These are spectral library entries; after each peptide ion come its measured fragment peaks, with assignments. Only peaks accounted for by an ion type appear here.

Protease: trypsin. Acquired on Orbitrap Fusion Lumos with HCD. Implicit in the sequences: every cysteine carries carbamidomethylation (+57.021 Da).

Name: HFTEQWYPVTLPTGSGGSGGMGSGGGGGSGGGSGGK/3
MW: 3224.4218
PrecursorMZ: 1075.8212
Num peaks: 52
129.102 85 y1-H2O
136.076 457 imm(Y)
159.092 72 imm(W)
169.134 150 int PV-CO
171.113 71 int PT-CO
197.129 119 int PV
199.108 69 int PT
204.135 53 y2
257.140 72 a2
261.156 97 y3
280.166 421 int PVT-H2O
285.135 164 b2
298.177 240 int PVT
343.162 70 int PTGS
348.188 81 y4
405.210 82 y5
462.232 117 y6
515.226 78 b4
519.254 165 y7
606.286 102 y8
643.285 262 b5
663.307 128 y9
720.329 118 y10
777.349 152 y11
801.370 135 a6
811.353 69 b6-H2O
829.364 503 b6
834.371 175 y12
891.393 380 y13
903.377 90 y25-H2O++
912.384 272 y25++
964.432 208 a7
974.413 107 b7-H2O
978.424 185 y14
992.427 999 b7
1017.431 66 y15-H2O
1035.446 507 y15
1166.487 110 y16
1188.552 125 b9
1223.509 128 y17
1271.587 182 b10-H2O
1280.530 181 y18
1289.598 103 b10
1367.551 76 y19
1384.669 115 b11-H2O
1402.681 150 b11
1424.580 98 y20
1481.597 121 y21
1568.625 61 y22
1625.658 102 y23
1805.742 64 y25-H2O
1823.761 282 y25
Confidence: 99%